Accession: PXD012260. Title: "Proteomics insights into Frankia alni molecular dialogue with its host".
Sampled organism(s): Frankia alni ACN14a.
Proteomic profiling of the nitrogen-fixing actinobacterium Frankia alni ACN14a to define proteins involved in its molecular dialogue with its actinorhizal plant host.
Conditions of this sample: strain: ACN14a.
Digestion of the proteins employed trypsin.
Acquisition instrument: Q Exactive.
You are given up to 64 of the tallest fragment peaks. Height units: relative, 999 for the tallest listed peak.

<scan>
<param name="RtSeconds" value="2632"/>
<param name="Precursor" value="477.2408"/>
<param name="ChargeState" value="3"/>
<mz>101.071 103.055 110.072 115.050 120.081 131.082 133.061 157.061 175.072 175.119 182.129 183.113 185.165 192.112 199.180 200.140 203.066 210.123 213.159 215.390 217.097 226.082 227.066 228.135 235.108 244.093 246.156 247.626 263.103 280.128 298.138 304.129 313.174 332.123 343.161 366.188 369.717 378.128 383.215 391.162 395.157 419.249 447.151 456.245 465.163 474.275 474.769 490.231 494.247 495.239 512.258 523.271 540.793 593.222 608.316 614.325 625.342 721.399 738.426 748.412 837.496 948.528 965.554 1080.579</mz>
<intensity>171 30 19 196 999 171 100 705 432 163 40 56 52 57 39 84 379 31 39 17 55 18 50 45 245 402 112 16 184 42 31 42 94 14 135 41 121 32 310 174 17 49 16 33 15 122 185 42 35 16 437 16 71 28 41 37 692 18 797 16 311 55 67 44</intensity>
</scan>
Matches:
1) SDFDQVLLEHAR, very strong
Precursor error: +0.6 ppm; Matched intensity: 81%; Protein's organism: Frankia alni; Order taken from the database: S1-D2
Matched peaks: {"120.081": "F immonium", "738.426": "y(6)+", "625.342": "y(5)+", "512.258": "y(4)+", "175.072": "a(2)+", "244.093": "int(DQ)", "203.066": "b(2)+", "837.496": "y(7)+", "383.215": "y(3)+", "235.108": "int(DF-CO)", "474.769": "y(8)-NH3++", "263.103": "int(DF)", "391.162": "int(FDQ)", "101.071": "Q immonium", "175.119": "y(1)+", "343.161": "int(DQV)", "474.275": "y(8)-H2O++", "369.717": "y(6)++", "246.156": "y(2)+", "313.174": "y(5)++", "200.140": "int(QV-CO)", "540.793": "y(9)++", "965.554": "y(8)+", "192.112": "y(3)++", "948.528": "y(8)-NH3+", "185.165": "int(VL-CO)", "419.249": "y(7)++", "228.135": "int(QV)", "1080.579": "y(9)+", "490.231": "int(FDQV)", "366.188": "y(3)-NH3+", "608.316": "y(5)-NH3+", "213.159": "int(VL)", "614.325": "y(10)++", "494.247": "y(4)-H2O+", "456.245": "int(DQVL)", "378.128": "int(DFD)", "593.222": "b(5)+", "110.072": "H immonium", "721.399": "y(6)-NH3+", "447.151": "b(4)-H2O+", "247.626": "y(4)-H2O++", "465.163": "b(4)+", "332.123": "b(3)-H2O+"}